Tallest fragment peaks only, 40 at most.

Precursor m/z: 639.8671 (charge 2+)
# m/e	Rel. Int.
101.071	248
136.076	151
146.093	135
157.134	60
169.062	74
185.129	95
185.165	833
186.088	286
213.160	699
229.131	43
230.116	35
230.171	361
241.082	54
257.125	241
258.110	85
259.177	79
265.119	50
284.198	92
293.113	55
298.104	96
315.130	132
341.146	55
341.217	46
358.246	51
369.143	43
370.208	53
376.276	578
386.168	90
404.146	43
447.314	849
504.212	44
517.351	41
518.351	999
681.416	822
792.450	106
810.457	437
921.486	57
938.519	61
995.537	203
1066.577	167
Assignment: VLAGQEYAAK[+229.1629], probability 99%
Modifications: a TMT 6/10/11-plex tag on K10; Monoisotopic mass: 1277.7182 Da; Precursor mass error: +1.1 ppm; Matched intensity: 91%; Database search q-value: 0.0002; Protein: Calcium/calmodulin-dependent protein kinase type II subunit alpha (Camk2a, P11798); Organism: Mus musculus; Observed mass: 1277.720 Da; Order not fixed by the main ion series: V1-L2
Peak annotations: 101.071 immonium Q | 136.076 immonium Y | 157.134 internal-LA-CO | 185.129 internal-LA | 185.165 a_2 | 186.088 internal-GQ | 213.160 b_2 | 230.116 internal-QE-CO | 230.171 intact tag | 257.125 internal-AGQ | 258.110 internal-QE | 265.119 internal-EY-CO | 284.198 b_3 | 293.113 internal-EY | 315.130 internal-GQE | 341.217 b_4 | 370.208 internal-LAGQ | 376.276 y_1 | 386.168 internal-AGQE | 447.314 y_2 | 518.351 y_3 | 681.416 y_4 | 792.450 y_5-H2O | 810.457 y_5 | 921.486 y_6-NH3 | 938.519 y_6 | 995.537 y_7 | 1066.577 y_8

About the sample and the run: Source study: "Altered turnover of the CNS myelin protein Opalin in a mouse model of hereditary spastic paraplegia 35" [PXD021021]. Organism of origin: Mus musculus. Protein digestion was performed with trypsin. Acquisition was done on LTQ Orbitrap Velos. Charge deconvolution was applied to those fragments whose charge was readable.